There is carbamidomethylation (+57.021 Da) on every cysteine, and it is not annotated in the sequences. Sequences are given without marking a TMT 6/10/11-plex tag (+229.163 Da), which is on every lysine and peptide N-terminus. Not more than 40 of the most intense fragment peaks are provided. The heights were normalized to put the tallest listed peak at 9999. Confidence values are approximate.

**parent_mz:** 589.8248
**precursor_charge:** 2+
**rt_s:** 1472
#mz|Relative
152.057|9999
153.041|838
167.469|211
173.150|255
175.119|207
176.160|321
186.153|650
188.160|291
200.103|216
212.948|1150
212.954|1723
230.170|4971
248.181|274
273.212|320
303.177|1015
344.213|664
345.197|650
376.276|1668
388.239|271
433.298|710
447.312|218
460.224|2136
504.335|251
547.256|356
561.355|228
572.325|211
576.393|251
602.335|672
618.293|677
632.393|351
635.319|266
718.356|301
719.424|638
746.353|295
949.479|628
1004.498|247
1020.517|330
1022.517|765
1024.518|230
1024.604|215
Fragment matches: 376.276 y1 +K, 433.298 y2 +G, 561.355 y3 +Q, 632.393 y4 +A, 719.424 y5 +S, 345.197 b1 +D, 460.224 b2 +D, 547.256 b3 +S, 618.293 b4 +A, 746.353 b5 +Q, 718.356 a5, 230.170 tag ion
Candidate: DDSAQGK
Probability correct: 0.99
Modified residues: only the fixed ones
Elemental formula: C43[13C]8H85N11[15N]2O18
Error: +0.5 ppm
Explained intensity: 36%
Cleavages seen: 6 of 6
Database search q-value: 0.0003
Source protein: Transcription factor A, mitochondrial (Tfam, P40630)
Position in protein: 174-180
Measured neutral mass: 1177.635 Da

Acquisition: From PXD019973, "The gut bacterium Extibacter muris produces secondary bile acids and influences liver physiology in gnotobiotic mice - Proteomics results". Organism(s): Mus musculus. Sample conditions: material: liver. The proteins had been digested by trypsin. The instrument in this experiment was Q Exactive HF.